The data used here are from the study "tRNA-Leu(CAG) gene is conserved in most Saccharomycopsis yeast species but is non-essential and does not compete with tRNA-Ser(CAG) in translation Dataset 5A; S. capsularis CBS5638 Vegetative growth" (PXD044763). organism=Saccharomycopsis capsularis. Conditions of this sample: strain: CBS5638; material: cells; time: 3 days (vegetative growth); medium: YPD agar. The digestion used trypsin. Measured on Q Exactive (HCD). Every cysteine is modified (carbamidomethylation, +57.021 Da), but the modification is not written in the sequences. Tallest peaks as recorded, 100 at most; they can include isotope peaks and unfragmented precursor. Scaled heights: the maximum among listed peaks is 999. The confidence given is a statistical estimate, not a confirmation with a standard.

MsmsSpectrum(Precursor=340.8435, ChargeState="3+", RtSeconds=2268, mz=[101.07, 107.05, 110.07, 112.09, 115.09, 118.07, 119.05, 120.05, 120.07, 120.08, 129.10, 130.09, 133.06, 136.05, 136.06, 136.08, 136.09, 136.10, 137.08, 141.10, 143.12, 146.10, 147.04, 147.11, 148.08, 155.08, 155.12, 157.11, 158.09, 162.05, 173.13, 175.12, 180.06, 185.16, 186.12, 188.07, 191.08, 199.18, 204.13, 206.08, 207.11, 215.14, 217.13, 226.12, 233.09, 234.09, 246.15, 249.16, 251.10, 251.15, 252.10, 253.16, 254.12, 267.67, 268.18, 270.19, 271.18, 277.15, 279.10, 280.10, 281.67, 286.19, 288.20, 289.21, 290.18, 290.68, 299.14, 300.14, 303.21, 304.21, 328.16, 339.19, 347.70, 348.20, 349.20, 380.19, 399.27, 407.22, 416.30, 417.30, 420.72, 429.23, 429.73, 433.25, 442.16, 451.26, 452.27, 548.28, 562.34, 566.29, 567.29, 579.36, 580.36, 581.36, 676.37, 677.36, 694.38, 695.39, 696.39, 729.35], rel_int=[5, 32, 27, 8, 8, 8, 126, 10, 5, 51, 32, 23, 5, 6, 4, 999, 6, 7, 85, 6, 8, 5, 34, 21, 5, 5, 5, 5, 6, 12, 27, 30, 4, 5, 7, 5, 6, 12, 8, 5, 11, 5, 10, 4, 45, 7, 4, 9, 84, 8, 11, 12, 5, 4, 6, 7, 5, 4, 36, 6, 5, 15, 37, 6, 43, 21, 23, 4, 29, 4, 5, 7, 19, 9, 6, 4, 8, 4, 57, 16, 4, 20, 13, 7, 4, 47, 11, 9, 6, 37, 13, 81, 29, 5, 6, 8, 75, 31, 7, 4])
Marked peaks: 147.11 [y1] | 303.21 [y2] | 416.30 [y3] | 579.36 [y4] | 290.18 [y4++] | 694.38 [y5] | 347.70 [y5++] | 429.23 [y6++] | 442.16 [b3] | 129.10 [y1-H2O] | 130.09 [y1-NH3] | 286.19 [y2-NH3] | 399.27 [y3-NH3] | 562.34 [y4-NH3] | 281.67 [y4-NH3++] | 676.37 [y5-H2O] | 677.36 [y5-NH3] | 339.19 [y5-NH3++] | 420.72 [y6-NH3++] | 299.14 [a2] | 249.16 [internal YL-CO] | 251.10 [internal YD-CO] | 270.19 [internal LR] | 277.15 [internal YL] | 279.10 [internal YD] | 433.25 [internal YLR] | 548.28 [internal DYLR] | 112.09 [imm. R-NH3] | 136.08 [imm. Y] | 137.08 [imm. Y 13C] | 252.10 [internal YD-CO 13C] | 280.10 [internal YD 13C] | 290.68 [y4++ 13C] | 300.14 [a2 13C] | 304.21 [y2 13C] | 348.20 [y5++ 13C] | 417.30 [y3 13C] | 429.73 [y6++ 13C] | 580.36 [y4 13C] | 581.36 [y4 13C2] | 695.39 [y5 13C] | 696.39 [y5 13C2]
Best match: YYDYLRK
Est. probability: 0.99
Modifications: none
Chemical formula: C49H69N11O13
Monoisotopic mass: 1019.5076 Da
Error: +1.0 ppm
Matched intensity: 70%
Measured neutral mass: 1019.509 Da
Residues whose order the peaks leave open: none